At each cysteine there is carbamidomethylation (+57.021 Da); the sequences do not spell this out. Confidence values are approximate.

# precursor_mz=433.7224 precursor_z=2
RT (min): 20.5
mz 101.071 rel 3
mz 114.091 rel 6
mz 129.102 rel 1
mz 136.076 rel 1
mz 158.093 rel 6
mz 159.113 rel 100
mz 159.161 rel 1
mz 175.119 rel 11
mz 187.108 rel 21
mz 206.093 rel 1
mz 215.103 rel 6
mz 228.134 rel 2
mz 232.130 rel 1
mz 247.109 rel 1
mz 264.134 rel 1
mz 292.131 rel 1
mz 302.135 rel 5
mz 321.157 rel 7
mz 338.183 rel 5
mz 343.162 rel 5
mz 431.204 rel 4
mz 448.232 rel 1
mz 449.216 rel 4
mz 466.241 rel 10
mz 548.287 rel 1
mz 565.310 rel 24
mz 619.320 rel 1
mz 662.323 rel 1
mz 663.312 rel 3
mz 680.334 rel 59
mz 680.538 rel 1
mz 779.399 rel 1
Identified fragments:
101.071 → Imm-Q
136.076 → Imm-Y
158.093 → y1-NH3
159.113 → a2
175.119 → y1
187.108 → b2
215.103 → int. VD
228.134 → int. VQ
264.134 → int. QY-CO
292.131 → int. QY
302.135 → b3
321.157 → y2-NH3
338.183 → y2
343.162 → int. DVQ
448.232 → y3-H2O
449.216 → y3-NH3
466.241 → y3
548.287 → y4-NH3
565.310 → y4
662.323 → y5-H2O
663.312 → y5-NH3
680.334 → y5
779.399 → y6
Putative peptide: SVDVQYR
Chance of being right: 0.99
PTMs: none | Observed mass: 865.430 Da | Peptide ends: one end was not made by the enzyme

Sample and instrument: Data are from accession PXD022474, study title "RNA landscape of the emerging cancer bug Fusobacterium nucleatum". The material is from Fusobacterium nucleatum subsp. nucleatum ATCC 23726. The sample: strain: ATCC 23726. The protein sample was treated with trypsin for digestion. Instrument used: Orbitrap Fusion. Fragmentation used: HCD.